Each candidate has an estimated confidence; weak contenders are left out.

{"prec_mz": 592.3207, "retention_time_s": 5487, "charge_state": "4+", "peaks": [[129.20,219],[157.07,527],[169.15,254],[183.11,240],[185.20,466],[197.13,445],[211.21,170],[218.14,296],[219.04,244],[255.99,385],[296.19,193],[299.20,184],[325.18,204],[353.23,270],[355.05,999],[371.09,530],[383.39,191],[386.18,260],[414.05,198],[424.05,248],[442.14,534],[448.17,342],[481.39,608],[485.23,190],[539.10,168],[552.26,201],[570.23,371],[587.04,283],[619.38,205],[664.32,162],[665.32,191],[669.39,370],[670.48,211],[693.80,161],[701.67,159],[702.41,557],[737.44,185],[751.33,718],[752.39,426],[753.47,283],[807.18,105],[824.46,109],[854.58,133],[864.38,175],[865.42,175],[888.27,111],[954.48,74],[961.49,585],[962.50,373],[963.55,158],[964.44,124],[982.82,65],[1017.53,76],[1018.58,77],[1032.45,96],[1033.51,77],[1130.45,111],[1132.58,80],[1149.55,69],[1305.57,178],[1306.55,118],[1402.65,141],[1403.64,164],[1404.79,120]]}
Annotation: 157.07: a2, 185.20: b2, 218.14: y2, 255.99: b3, 355.05: b4, 442.14: b5, 448.17: y4, 481.39: y9^2, 485.23: a6, 552.26: b7-H2O, 570.23: b7, 664.32: y6, 669.39: b8, 670.48: b8+i, 701.67: y14^2, 751.33: y7, 752.39: y7+i, 864.38: y8, 865.42: b10, 961.49: y9, 962.50: y9+i, 1032.45: y10, 1033.51: y10+i, 1130.45: y11-NH3, 1305.57: y13, 1306.55: y13+i, 1402.65: y14
Shortlist: {"AIAVSAGVPVVPGTDAPISCLTEAK": "99%"}
Mods: none; Chemical formula: C104H176N26O34S; Theoretical neutral mass: 2365.2563 Da; Precursor mass error: -1.1 ppm; Matched intensity: 55%; Backbone bonds with an ion: 16 of 24; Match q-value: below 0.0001; Protein: Pyruvate carboxylase (pc.L, A0A974D4L2); Neutral mass: 2365.254 Da; Order not fixed by the main ion series: A1-I2, A6-G7, P9-V10, G13-D15, C20-L21, T22-E23, A24-K25

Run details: Organism: Xenopus laevis. Experimental condition: material: egg extract; extract: biotinylated H3.3 N-terminal tail peptide pull-down, streptavidin beads. Proteolysis: trypsin. Acquisition details: instrument Orbitrap Fusion, fragmentation HCD. Fragments were measured at unit resolution, so match them within 0.5 m/z.